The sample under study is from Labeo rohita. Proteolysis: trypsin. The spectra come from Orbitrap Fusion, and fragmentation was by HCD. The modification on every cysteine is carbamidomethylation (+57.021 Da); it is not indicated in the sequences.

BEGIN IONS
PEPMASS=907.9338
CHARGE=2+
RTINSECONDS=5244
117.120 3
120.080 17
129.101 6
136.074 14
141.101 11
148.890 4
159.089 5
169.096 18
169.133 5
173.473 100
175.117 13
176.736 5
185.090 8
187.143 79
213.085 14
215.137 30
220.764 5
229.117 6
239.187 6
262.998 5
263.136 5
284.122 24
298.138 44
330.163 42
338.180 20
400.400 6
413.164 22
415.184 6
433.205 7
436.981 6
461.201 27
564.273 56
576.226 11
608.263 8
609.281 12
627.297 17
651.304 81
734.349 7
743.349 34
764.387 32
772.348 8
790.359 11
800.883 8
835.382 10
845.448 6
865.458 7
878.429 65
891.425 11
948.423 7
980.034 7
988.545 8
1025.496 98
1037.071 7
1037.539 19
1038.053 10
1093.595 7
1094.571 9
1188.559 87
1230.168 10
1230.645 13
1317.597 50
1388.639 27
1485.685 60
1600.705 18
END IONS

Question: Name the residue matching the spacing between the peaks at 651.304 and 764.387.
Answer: Spacing 113.083 -> leucine or isoleucine (L/I), residue mass 113.084.

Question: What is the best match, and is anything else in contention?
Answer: TLDPAEYFNLSPEYR (99%)

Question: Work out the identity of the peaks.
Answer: F immonium = 120.080, Y immonium = 136.074, PA-CO internal = 141.101, PA internal = 169.096, y1 = 175.117, SP internal = 185.090, a2 = 187.143, DP internal = 213.085, b2 = 215.137, LD internal = 229.117, DPA internal = 284.122, PAE internal = 298.138, b3 = 330.163, y2 = 338.180, DPAE internal = 413.164, PAEY internal = 461.201, y4 = 564.273, PAEYF internal = 608.263, b6-H2O = 609.281, b6 = 627.297, y5 = 651.304, y12-H2O^2 = 734.349, y12^2 = 743.349, y6 = 764.387, b7-H2O = 772.348, b7 = 790.359, y7 = 878.429, y8 = 1025.496, y9 = 1188.559, y10 = 1317.597, y11 = 1388.639, y12 = 1485.685, y13 = 1600.705

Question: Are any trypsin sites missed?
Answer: No missed sites.

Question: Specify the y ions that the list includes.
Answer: y1, y2, y4, y5, y6, y7, y8, y9, y10, y11, y12 and y13.

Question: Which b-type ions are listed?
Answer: b2, b3, b6 and b7.

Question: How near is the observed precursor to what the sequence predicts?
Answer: Calculated m/z 907.9334 implies an error of +0.4 ppm.